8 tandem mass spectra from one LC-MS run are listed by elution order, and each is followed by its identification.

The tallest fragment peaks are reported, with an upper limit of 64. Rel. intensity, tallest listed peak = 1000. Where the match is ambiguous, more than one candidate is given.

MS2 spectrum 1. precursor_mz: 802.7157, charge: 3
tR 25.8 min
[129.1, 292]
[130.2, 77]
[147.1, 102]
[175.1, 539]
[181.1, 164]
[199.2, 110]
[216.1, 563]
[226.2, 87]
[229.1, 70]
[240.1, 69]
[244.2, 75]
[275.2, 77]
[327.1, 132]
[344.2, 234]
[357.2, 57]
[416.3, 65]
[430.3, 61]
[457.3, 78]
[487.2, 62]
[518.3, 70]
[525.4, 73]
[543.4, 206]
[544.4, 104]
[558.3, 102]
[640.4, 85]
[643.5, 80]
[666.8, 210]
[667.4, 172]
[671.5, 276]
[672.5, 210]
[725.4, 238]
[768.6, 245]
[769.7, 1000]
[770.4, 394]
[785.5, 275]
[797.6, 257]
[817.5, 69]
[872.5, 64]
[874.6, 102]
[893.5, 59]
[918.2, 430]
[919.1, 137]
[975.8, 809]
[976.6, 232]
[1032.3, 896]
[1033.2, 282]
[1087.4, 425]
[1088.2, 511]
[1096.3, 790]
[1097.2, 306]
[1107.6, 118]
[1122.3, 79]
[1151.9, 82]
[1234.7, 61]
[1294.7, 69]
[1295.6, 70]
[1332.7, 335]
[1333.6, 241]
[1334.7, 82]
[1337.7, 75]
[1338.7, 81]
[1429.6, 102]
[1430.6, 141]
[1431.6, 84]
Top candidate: SQQLDSNVAMPKSEDEEGWKK (prob. 99%)
Calculated mass: 2405.1169 Da; Measured neutral mass: 2405.125 Da; Order taken from the database: S1-Q2, A9-M10, P11-K12, S13-E17, G18-W19
Explained peaks:
[129.1, 292] "y(1)-H2O"
[130.2, 77] "none"
[147.1, 102] "y(1)"
[175.1, 539] "none"
[181.1, 164] "none"
[199.2, 110] "b(2)-NH3"
[216.1, 563] "b(2)"
[226.2, 87] "none"
[229.1, 70] "b(4)++"
[240.1, 69] "none"
[244.2, 75] "none"
[275.2, 77] "y(2)"
[327.1, 132] "b(3)-NH3"
[344.2, 234] "b(3)"
[357.2, 57] "none"
[416.3, 65] "none"
[430.3, 61] "none"
[457.3, 78] "b(4)"
[487.2, 62] "none"
[518.3, 70] "y(4)"
[525.4, 73] "none"
[543.4, 206] "none"
[544.4, 104] "none"
[558.3, 102] "none"
[640.4, 85] "none"
[643.5, 80] "none"
[666.8, 210] "y(11)++"
[667.4, 172] "none"
[671.5, 276] "none"
[672.5, 210] "none"
[725.4, 238] "none"
[768.6, 245] "none"
[769.7, 1000] "none"
[770.4, 394] "none"
[785.5, 275] "none"
[797.6, 257] "none"
[817.5, 69] "y(14)++"
[872.5, 64] "b(8)"
[874.6, 102] "y(15)++"
[893.5, 59] "none"
[918.2, 430] "y(16)++"
[919.1, 137] "none"
[975.8, 809] "y(17)++"
[976.6, 232] "none"
[1032.3, 896] "y(18)++"
[1033.2, 282] "none"
[1087.4, 425] "none"
[1088.2, 511] "none"
[1096.3, 790] "y(19)++"
[1097.2, 306] "none"
[1107.6, 118] "y(9)"
[1122.3, 79] "none"
[1151.9, 82] "none"
[1234.7, 61] "none"
[1294.7, 69] "none"
[1295.6, 70] "none"
[1332.7, 335] "y(11)"
[1333.6, 241] "y(11) isotope"
[1334.7, 82] "none"
[1337.7, 75] "none"
[1338.7, 81] "none"
[1429.6, 102] "none"
[1430.6, 141] "none"
[1431.6, 84] "none"

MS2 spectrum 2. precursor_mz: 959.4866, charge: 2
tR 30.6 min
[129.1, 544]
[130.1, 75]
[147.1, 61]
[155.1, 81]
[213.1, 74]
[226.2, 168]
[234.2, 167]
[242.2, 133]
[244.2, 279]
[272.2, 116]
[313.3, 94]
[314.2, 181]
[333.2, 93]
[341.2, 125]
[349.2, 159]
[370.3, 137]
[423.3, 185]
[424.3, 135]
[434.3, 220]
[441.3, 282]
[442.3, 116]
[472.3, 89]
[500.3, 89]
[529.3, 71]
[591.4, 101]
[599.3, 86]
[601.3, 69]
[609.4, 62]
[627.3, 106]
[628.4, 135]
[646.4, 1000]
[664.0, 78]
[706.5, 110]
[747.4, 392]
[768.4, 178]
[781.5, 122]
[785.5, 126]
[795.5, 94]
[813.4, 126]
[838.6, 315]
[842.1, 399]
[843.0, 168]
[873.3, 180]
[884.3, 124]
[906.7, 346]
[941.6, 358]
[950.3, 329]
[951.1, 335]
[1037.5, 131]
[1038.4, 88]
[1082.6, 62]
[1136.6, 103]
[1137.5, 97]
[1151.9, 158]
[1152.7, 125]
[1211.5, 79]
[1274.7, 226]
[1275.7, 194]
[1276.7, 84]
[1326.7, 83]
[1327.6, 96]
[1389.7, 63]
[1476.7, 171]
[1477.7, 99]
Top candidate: KPDQGKILSCNQKEDSK (prob. 98%)
Calculated mass: 1916.9626 Da; Measured neutral mass: 1916.959 Da; Order taken from the database: K1-P2, Q4-E14
Explained peaks:
[129.1, 544] "y(1)-H2O"
[130.1, 75] "none"
[147.1, 61] "y(1)"
[155.1, 81] "none"
[213.1, 74] "none"
[226.2, 168] "b(2)"
[234.2, 167] "y(2)"
[242.2, 133] "none"
[244.2, 279] "none"
[272.2, 116] "none"
[313.3, 94] "a(3)"
[314.2, 181] "none"
[333.2, 93] "none"
[341.2, 125] "b(3)"
[349.2, 159] "y(3)"
[370.3, 137] "none"
[423.3, 185] "none"
[424.3, 135] "none"
[434.3, 220] "none"
[441.3, 282] "a(4)"
[442.3, 116] "none"
[472.3, 89] "none"
[500.3, 89] "none"
[529.3, 71] "none"
[591.4, 101] "none"
[599.3, 86] "none"
[601.3, 69] "none"
[609.4, 62] "none"
[627.3, 106] "none"
[628.4, 135] "none"
[646.4, 1000] "none"
[664.0, 78] "none"
[706.5, 110] "none"
[747.4, 392] "none"
[768.4, 178] "none"
[781.5, 122] "none"
[785.5, 126] "b(14)++"
[795.5, 94] "none"
[813.4, 126] "none"
[838.6, 315] "none"
[842.1, 399] "none"
[843.0, 168] "none"
[873.3, 180] "none"
[884.3, 124] "none"
[906.7, 346] "none"
[941.6, 358] "none"
[950.3, 329] "p-H2O++"
[951.1, 335] "none"
[1037.5, 131] "none"
[1038.4, 88] "none"
[1082.6, 62] "none"
[1136.6, 103] "none"
[1137.5, 97] "none"
[1151.9, 158] "none"
[1152.7, 125] "none"
[1211.5, 79] "none"
[1274.7, 226] "none"
[1275.7, 194] "none"
[1276.7, 84] "none"
[1326.7, 83] "none"
[1327.6, 96] "none"
[1389.7, 63] "none"
[1476.7, 171] "none"
[1477.7, 99] "none"

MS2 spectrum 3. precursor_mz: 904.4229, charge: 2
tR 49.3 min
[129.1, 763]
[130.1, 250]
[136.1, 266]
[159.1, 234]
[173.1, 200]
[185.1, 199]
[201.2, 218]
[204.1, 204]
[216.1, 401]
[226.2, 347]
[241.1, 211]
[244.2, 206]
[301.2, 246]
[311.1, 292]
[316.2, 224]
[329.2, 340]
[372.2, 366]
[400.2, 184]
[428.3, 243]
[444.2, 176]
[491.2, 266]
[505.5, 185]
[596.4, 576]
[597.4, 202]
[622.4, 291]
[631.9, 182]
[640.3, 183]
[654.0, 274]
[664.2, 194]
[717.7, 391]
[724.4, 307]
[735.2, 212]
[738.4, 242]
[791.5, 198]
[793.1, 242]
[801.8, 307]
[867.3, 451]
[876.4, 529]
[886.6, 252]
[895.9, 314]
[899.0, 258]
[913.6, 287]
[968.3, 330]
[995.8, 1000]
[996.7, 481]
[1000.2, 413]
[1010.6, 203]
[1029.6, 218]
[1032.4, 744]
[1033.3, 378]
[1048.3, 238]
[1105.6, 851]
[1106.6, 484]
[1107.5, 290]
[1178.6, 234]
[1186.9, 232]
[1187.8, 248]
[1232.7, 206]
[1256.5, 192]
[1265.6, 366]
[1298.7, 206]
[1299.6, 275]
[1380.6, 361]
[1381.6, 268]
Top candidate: AGSLVDSNVDEVMTENK (prob. 99%)
Calculated mass: 1806.8306 Da; Measured neutral mass: 1806.831 Da; Order taken from the database: A1-G2, N8-V12, T14-K17
Explained peaks:
[129.1, 763] "b(2)"
[130.1, 250] "none"
[136.1, 266] "none"
[159.1, 234] "none"
[173.1, 200] "none"
[185.1, 199] "none"
[201.2, 218] "none"
[204.1, 204] "none"
[216.1, 401] "b(3)"
[226.2, 347] "none"
[241.1, 211] "none"
[244.2, 206] "y(2)-NH3"
[301.2, 246] "a(4)"
[311.1, 292] "b(4)-H2O"
[316.2, 224] "none"
[329.2, 340] "b(4)"
[372.2, 366] "y(3)-H2O"
[400.2, 184] "a(5)"
[428.3, 243] "b(5)"
[444.2, 176] "none"
[491.2, 266] "y(4)"
[505.5, 185] "none"
[596.4, 576] "none"
[597.4, 202] "none"
[622.4, 291] "y(5)"
[631.9, 182] "none"
[640.3, 183] "none"
[654.0, 274] "none"
[664.2, 194] "none"
[717.7, 391] "none"
[724.4, 307] "none"
[735.2, 212] "none"
[738.4, 242] "none"
[791.5, 198] "none"
[793.1, 242] "none"
[801.8, 307] "none"
[867.3, 451] "none"
[876.4, 529] "none"
[886.6, 252] "none"
[895.9, 314] "p-H2O++"
[899.0, 258] "none"
[913.6, 287] "none"
[968.3, 330] "none"
[995.8, 1000] "none"
[996.7, 481] "none"
[1000.2, 413] "none"
[1010.6, 203] "none"
[1029.6, 218] "none"
[1032.4, 744] "none"
[1033.3, 378] "none"
[1048.3, 238] "none"
[1105.6, 851] "none"
[1106.6, 484] "none"
[1107.5, 290] "none"
[1178.6, 234] "y(10)"
[1186.9, 232] "none"
[1187.8, 248] "none"
[1232.7, 206] "none"
[1256.5, 192] "none"
[1265.6, 366] "y(11)"
[1298.7, 206] "none"
[1299.6, 275] "b(13)-H2O"
[1380.6, 361] "y(12)"
[1381.6, 268] "y(12) isotope"

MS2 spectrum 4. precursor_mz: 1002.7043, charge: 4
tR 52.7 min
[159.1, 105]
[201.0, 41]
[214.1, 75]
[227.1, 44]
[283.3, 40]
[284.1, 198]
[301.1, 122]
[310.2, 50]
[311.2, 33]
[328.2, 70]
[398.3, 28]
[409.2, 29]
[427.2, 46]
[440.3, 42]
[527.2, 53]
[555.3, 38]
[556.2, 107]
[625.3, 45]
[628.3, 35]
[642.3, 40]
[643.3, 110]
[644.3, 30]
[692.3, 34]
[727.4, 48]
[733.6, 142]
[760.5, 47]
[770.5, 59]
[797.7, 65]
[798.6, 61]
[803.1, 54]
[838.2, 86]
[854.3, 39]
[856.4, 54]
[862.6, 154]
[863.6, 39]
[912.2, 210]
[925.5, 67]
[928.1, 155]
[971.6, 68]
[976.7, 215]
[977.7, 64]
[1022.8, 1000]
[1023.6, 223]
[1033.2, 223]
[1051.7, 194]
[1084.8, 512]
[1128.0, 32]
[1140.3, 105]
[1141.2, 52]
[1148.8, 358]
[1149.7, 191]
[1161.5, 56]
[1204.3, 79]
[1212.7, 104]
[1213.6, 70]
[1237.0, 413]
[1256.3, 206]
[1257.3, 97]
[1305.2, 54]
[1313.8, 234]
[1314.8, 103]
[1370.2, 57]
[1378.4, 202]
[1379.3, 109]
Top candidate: WNPETVESPGGVEDSQQCLEVEEGPEREQHQESLR (prob. 99%)
Calculated mass: 4006.7875 Da; Measured neutral mass: 4006.788 Da; Order taken from the database: W1-N2, P9-V12, E20-V21, G24-R35
Explained peaks:
[159.1, 105] "W immonium"
[201.0, 41] "none"
[214.1, 75] "none"
[227.1, 44] "none"
[283.3, 40] "none"
[284.1, 198] "b(2)-NH3"
[301.1, 122] "b(2)"
[310.2, 50] "none"
[311.2, 33] "none"
[328.2, 70] "none"
[398.3, 28] "b(3)"
[409.2, 29] "none"
[427.2, 46] "none"
[440.3, 42] "none"
[527.2, 53] "b(4)"
[555.3, 38] "none"
[556.2, 107] "none"
[625.3, 45] "none"
[628.3, 35] "b(5)"
[642.3, 40] "none"
[643.3, 110] "none"
[644.3, 30] "none"
[692.3, 34] "none"
[727.4, 48] "b(6)"
[733.6, 142] "y(12)++"
[760.5, 47] "none"
[770.5, 59] "none"
[797.7, 65] "none"
[798.6, 61] "none"
[803.1, 54] "none"
[838.2, 86] "y(21)+++ or b(7)-H2O"
[854.3, 39] "none"
[856.4, 54] "b(7)"
[862.6, 154] "y(14)++"
[863.6, 39] "none"
[912.2, 210] "y(15)++ or b(17)-H2O++"
[925.5, 67] "b(8)-H2O"
[928.1, 155] "none"
[971.6, 68] "none"
[976.7, 215] "y(16)++"
[977.7, 64] "none"
[1022.8, 1000] "y(27)+++"
[1023.6, 223] "none"
[1033.2, 223] "y(17)++"
[1051.7, 194] "y(28)+++"
[1084.8, 512] "y(18)++"
[1128.0, 32] "none"
[1140.3, 105] "none"
[1141.2, 52] "none"
[1148.8, 358] "y(19)++"
[1149.7, 191] "none"
[1161.5, 56] "none"
[1204.3, 79] "none"
[1212.7, 104] "y(20)++"
[1213.6, 70] "none"
[1237.0, 413] "y(33)+++"
[1256.3, 206] "y(21)++"
[1257.3, 97] "none"
[1305.2, 54] "none"
[1313.8, 234] "y(22)++"
[1314.8, 103] "none"
[1370.2, 57] "none"
[1378.4, 202] "y(23)++"
[1379.3, 109] "none"

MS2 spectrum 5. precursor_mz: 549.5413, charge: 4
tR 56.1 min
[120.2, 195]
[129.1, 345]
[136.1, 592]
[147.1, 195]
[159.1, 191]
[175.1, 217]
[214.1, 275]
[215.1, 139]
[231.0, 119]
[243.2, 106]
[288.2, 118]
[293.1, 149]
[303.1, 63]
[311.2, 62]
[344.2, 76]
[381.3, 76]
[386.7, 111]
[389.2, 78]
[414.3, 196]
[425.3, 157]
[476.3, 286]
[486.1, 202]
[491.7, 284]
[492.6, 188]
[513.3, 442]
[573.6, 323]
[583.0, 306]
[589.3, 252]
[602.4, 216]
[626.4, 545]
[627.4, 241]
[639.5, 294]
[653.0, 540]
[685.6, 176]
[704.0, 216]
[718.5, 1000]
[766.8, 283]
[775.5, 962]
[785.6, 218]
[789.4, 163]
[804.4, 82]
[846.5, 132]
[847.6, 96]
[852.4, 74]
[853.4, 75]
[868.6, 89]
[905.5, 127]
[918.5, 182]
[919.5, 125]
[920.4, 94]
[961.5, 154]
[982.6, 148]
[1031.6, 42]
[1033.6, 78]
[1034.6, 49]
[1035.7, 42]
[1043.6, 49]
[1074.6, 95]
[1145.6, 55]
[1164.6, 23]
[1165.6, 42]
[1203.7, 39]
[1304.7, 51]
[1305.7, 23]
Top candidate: RQEVIYELMQTELHHIR (prob. 99%)
Calculated mass: 2194.1317 Da; Measured neutral mass: 2194.136 Da; Order taken from the database: R1-E3, E12-H14
Explained peaks:
[120.2, 195] "none"
[129.1, 345] "a(1)"
[136.1, 592] "Y immonium"
[147.1, 195] "none"
[159.1, 191] "none"
[175.1, 217] "y(1)"
[214.1, 275] "none"
[215.1, 139] "none"
[231.0, 119] "none"
[243.2, 106] "none"
[288.2, 118] "y(2)"
[293.1, 149] "none"
[303.1, 63] "none"
[311.2, 62] "none"
[344.2, 76] "none"
[381.3, 76] "none"
[386.7, 111] "none"
[389.2, 78] "y(9)+++"
[414.3, 196] "b(3)"
[425.3, 157] "y(3)"
[476.3, 286] "none"
[486.1, 202] "none"
[491.7, 284] "none"
[492.6, 188] "none"
[513.3, 442] "b(4)"
[573.6, 323] "none"
[583.0, 306] "y(9)++"
[589.3, 252] "none"
[602.4, 216] "none"
[626.4, 545] "b(5)"
[627.4, 241] "b(5) isotope"
[639.5, 294] "y(10)++"
[653.0, 540] "none"
[685.6, 176] "none"
[704.0, 216] "y(11)++"
[718.5, 1000] "none"
[766.8, 283] "none"
[775.5, 962] "none"
[785.6, 218] "y(12)++"
[789.4, 163] "b(6)"
[804.4, 82] "y(6)"
[846.5, 132] "none"
[847.6, 96] "none"
[852.4, 74] "none"
[853.4, 75] "none"
[868.6, 89] "none"
[905.5, 127] "y(7)"
[918.5, 182] "b(7)"
[919.5, 125] "b(7) isotope"
[920.4, 94] "none"
[961.5, 154] "none"
[982.6, 148] "none"
[1031.6, 42] "b(8)"
[1033.6, 78] "y(8)"
[1034.6, 49] "y(8) isotope"
[1035.7, 42] "none"
[1043.6, 49] "none"
[1074.6, 95] "none"
[1145.6, 55] "b(9)-NH3"
[1164.6, 23] "y(9)"
[1165.6, 42] "none"
[1203.7, 39] "none"
[1304.7, 51] "none"
[1305.7, 23] "none"

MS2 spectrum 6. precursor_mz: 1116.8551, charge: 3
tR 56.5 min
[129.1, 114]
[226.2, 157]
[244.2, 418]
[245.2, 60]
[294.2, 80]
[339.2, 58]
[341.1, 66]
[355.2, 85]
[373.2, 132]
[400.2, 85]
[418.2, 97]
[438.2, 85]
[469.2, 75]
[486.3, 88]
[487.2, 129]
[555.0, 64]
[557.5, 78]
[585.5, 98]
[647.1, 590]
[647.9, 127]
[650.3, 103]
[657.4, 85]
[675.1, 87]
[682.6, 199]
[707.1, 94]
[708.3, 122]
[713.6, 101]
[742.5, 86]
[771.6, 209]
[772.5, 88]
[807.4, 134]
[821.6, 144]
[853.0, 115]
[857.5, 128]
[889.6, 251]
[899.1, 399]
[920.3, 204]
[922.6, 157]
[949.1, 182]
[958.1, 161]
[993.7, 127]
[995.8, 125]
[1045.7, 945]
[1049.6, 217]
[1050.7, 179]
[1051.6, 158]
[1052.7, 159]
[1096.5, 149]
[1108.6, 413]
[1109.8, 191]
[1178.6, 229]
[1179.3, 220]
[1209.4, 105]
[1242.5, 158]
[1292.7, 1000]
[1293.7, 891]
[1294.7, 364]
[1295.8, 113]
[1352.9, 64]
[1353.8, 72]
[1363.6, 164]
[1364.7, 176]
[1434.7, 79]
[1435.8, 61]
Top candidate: DSNTSYTETKDPSCGQEAAAPSGPQLQVLEPK (prob. 90%)
Calculated mass: 3347.5463 Da; Measured neutral mass: 3347.543 Da; Order taken from the database: D1-S2, N3-T4, S5-D11, P12-E17, P21-S22, P24-Q27, P31-K32
Explained peaks:
[129.1, 114] "y(1)-H2O"
[226.2, 157] "y(2)-H2O"
[244.2, 418] "y(2)"
[245.2, 60] "none"
[294.2, 80] "none"
[339.2, 58] "none"
[341.1, 66] "none"
[355.2, 85] "y(3)-H2O"
[373.2, 132] "y(3)"
[400.2, 85] "b(4)-H2O"
[418.2, 97] "b(4)"
[438.2, 85] "none"
[469.2, 75] "y(4)-NH3"
[486.3, 88] "y(4)"
[487.2, 129] "b(5)-H2O"
[555.0, 64] "y(10)++"
[557.5, 78] "none"
[585.5, 98] "y(5)"
[647.1, 590] "y(12)++"
[647.9, 127] "none"
[650.3, 103] "b(6)-H2O"
[657.4, 85] "none"
[675.1, 87] "none"
[682.6, 199] "y(13)++"
[707.1, 94] "none"
[708.3, 122] "none"
[713.6, 101] "none"
[742.5, 86] "none"
[771.6, 209] "none"
[772.5, 88] "none"
[807.4, 134] "none"
[821.6, 144] "none"
[853.0, 115] "none"
[857.5, 128] "none"
[889.6, 251] "none"
[899.1, 399] "none"
[920.3, 204] "none"
[922.6, 157] "b(17)++"
[949.1, 182] "b(18)-H2O++ or y(27)+++"
[958.1, 161] "b(18)++"
[993.7, 127] "b(19)++"
[995.8, 125] "none"
[1045.7, 945] "none"
[1049.6, 217] "y(30)+++"
[1050.7, 179] "none"
[1051.6, 158] "y(9)"
[1052.7, 159] "none"
[1096.5, 149] "none"
[1108.6, 413] "y(10)"
[1109.8, 191] "y(10) isotope"
[1178.6, 229] "y(11)-NH3"
[1179.3, 220] "none"
[1209.4, 105] "none"
[1242.5, 158] "b(11)"
[1292.7, 1000] "y(12)"
[1293.7, 891] "y(12) isotope"
[1294.7, 364] "none"
[1295.8, 113] "none"
[1352.9, 64] "none"
[1353.8, 72] "none"
[1363.6, 164] "y(13)"
[1364.7, 176] "y(13) isotope"
[1434.7, 79] "y(14)"
[1435.8, 61] "y(14) isotope"

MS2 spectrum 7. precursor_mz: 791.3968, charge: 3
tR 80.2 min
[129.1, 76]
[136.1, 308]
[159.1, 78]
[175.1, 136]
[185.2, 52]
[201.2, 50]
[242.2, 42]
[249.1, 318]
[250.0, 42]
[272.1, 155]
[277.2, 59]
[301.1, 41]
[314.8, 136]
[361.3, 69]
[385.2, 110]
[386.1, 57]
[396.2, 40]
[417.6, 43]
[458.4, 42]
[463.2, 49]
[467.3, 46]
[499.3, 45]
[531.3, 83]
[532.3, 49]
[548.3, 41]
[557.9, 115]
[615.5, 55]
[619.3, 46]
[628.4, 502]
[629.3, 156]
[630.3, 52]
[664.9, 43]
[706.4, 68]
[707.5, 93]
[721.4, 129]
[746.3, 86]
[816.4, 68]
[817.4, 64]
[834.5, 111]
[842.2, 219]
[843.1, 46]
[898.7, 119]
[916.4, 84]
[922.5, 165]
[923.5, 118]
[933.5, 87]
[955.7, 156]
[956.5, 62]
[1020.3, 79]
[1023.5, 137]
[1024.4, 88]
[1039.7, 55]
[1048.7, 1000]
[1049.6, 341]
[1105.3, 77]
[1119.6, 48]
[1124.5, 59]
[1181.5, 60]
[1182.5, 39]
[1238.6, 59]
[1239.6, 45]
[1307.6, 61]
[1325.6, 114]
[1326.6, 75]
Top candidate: YIGENLQLLVDRPDGTYCFR (prob. 99%)
Calculated mass: 2371.1631 Da; Measured neutral mass: 2371.169 Da; Order taken from the database: Q7-L8, R12-D14, G15-F19
Explained peaks:
[129.1, 76] "none"
[136.1, 308] "Y immonium"
[159.1, 78] "none"
[175.1, 136] "y(1)"
[185.2, 52] "none"
[201.2, 50] "none"
[242.2, 42] "none"
[249.1, 318] "a(2)"
[250.0, 42] "none"
[272.1, 155] "none"
[277.2, 59] "b(2)"
[301.1, 41] "none"
[314.8, 136] "none"
[361.3, 69] "none"
[385.2, 110] "none"
[386.1, 57] "none"
[396.2, 40] "none"
[417.6, 43] "none"
[458.4, 42] "none"
[463.2, 49] "b(4)"
[467.3, 46] "none"
[499.3, 45] "none"
[531.3, 83] "none"
[532.3, 49] "none"
[548.3, 41] "none"
[557.9, 115] "y(9)++"
[615.5, 55] "y(10)++"
[619.3, 46] "none"
[628.4, 502] "none"
[629.3, 156] "none"
[630.3, 52] "none"
[664.9, 43] "y(11)++"
[706.4, 68] "none"
[707.5, 93] "none"
[721.4, 129] "y(12)++"
[746.3, 86] "y(6)"
[816.4, 68] "none"
[817.4, 64] "none"
[834.5, 111] "none"
[842.2, 219] "y(14)++"
[843.1, 46] "none"
[898.7, 119] "y(15)++"
[916.4, 84] "none"
[922.5, 165] "none"
[923.5, 118] "none"
[933.5, 87] "none"
[955.7, 156] "y(16)++"
[956.5, 62] "none"
[1020.3, 79] "y(17)++"
[1023.5, 137] "none"
[1024.4, 88] "none"
[1039.7, 55] "none"
[1048.7, 1000] "y(18)++"
[1049.6, 341] "none"
[1105.3, 77] "y(19)++"
[1119.6, 48] "none"
[1124.5, 59] "none"
[1181.5, 60] "none"
[1182.5, 39] "none"
[1238.6, 59] "none"
[1239.6, 45] "none"
[1307.6, 61] "none"
[1325.6, 114] "none"
[1326.6, 75] "none"

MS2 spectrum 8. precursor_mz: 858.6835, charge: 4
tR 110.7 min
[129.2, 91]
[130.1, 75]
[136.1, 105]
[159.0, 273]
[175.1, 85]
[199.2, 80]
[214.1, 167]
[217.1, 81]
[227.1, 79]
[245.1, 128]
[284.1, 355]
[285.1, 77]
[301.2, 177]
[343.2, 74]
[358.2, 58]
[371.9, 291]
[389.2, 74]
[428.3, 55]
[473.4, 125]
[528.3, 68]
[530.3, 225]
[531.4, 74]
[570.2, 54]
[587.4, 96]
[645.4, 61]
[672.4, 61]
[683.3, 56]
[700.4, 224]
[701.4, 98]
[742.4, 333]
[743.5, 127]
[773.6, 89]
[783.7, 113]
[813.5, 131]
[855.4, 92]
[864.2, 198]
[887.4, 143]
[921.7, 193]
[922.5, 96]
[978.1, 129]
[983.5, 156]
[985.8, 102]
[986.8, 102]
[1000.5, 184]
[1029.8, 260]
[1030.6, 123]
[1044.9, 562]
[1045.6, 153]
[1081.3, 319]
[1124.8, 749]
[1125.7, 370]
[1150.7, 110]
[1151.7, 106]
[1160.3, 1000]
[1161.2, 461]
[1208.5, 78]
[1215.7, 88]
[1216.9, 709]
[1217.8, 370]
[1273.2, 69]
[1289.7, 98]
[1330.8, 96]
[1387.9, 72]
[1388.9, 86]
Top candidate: WNPFIDNIIASCSEDTSVRIWEIPDGGLKR (prob. 99%)
Calculated mass: 3430.6980 Da; Measured neutral mass: 3430.705 Da; Order taken from the database: W1-N2, P3-I5, D6-N7, S13-E14, S17-E22, G27-K29
Explained peaks:
[129.2, 91] "none"
[130.1, 75] "none"
[136.1, 105] "none"
[159.0, 273] "W immonium"
[175.1, 85] "y(1)"
[199.2, 80] "none"
[214.1, 167] "none"
[217.1, 81] "none"
[227.1, 79] "none"
[245.1, 128] "none"
[284.1, 355] "b(2)-NH3"
[285.1, 77] "none"
[301.2, 177] "b(2)"
[343.2, 74] "none"
[358.2, 58] "none"
[371.9, 291] "y(7)++"
[389.2, 74] "none"
[428.3, 55] "y(8)++"
[473.4, 125] "y(4)"
[528.3, 68] "b(4)-NH3"
[530.3, 225] "y(5)"
[531.4, 74] "y(5) isotope"
[570.2, 54] "none"
[587.4, 96] "none"
[645.4, 61] "y(6)"
[672.4, 61] "none"
[683.3, 56] "none"
[700.4, 224] "none"
[701.4, 98] "none"
[742.4, 333] "y(7)"
[743.5, 127] "y(7) isotope"
[773.6, 89] "none"
[783.7, 113] "none"
[813.5, 131] "y(14)++"
[855.4, 92] "none"
[864.2, 198] "y(15)++"
[887.4, 143] "b(7)"
[921.7, 193] "y(16)++"
[922.5, 96] "none"
[978.1, 129] "none"
[983.5, 156] "b(8)-NH3"
[985.8, 102] "none"
[986.8, 102] "none"
[1000.5, 184] "b(8)"
[1029.8, 260] "y(18)++"
[1030.6, 123] "none"
[1044.9, 562] "y(28)+++"
[1045.6, 153] "none"
[1081.3, 319] "y(19)++"
[1124.8, 749] "y(20)++"
[1125.7, 370] "none"
[1150.7, 110] "none"
[1151.7, 106] "none"
[1160.3, 1000] "y(21)++"
[1161.2, 461] "none"
[1208.5, 78] "none"
[1215.7, 88] "b(21)-H2O++"
[1216.9, 709] "y(22)++"
[1217.8, 370] "none"
[1273.2, 69] "y(23)++"
[1289.7, 98] "none"
[1330.8, 96] "none"
[1387.9, 72] "y(25)++"
[1388.9, 86] "none"

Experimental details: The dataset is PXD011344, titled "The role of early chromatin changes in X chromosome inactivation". The sample material stems from Mus musculus. Recorded for this sample: strain: TX1072 female embryonic stem cell line or derived clone; material: embryonic stem cell nuclear extract; extract: anti-FLAG immunoprecipitation, on-bead digest. Protein cleavage by trypsin. The mass spectrometer used was Orbitrap Fusion, with HCD as the fragmentation method. Low-resolution MS/MS; allow 0.5 m/z on fragment masses.